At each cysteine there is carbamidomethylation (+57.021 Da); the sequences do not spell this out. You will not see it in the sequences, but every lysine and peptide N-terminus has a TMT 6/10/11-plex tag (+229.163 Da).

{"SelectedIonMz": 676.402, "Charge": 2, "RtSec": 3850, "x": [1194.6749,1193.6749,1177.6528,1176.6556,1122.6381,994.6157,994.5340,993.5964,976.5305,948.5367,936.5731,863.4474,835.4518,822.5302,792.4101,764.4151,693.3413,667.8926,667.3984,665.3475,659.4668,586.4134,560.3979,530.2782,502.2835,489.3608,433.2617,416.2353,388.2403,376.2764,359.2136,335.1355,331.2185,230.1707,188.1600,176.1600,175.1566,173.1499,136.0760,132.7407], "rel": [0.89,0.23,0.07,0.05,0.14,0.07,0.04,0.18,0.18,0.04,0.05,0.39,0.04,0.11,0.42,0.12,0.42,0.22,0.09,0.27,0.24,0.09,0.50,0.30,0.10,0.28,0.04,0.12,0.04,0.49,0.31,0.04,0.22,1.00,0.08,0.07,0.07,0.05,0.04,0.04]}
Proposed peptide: EGNYVALK
Match confidence: high, 99%
Formula: C56[13C]8H104N12[15N]2O17
Explained intensity: 77%
Backbone bonds with an ion: 7 of 7
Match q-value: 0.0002
Residues whose order the peaks leave open: none
Peak assignments: y1 = 376.2764 | y2 = 489.3608 | y3 = 560.3979 | y4 = 659.4668 | y5 = 822.5302 | y6 = 936.5731 | y7 = 993.5964 | b1 = 359.2136 | b2 = 416.2353 | b3 = 530.2782 | b4 = 693.3413 | b5 = 792.4101 | b6 = 863.4474 | b7 = 976.5305 | a1 = 331.2185 | a2 = 388.2403 | a3 = 502.2835 | a4 = 665.3475 | a5 = 764.4151 | a6 = 835.4518 | a7 = 948.5367 | precursor-H2O(2+) = 667.3984 | precursor-NH3(2+) = 667.8926 | int GNY = 335.1355 | immonium Y = 136.0760 | cleaved tag = 230.1707 | y7 13C = 994.6157

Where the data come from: The origin of the sample is Synechococcus elongatus PCC 7942 = FACHB-805. Sample details: strain: PCC 7942; time: dusk; extract: insoluble pellet fraction. Cleavage enzyme: trypsin. Measured on Orbitrap Fusion Lumos (HCD).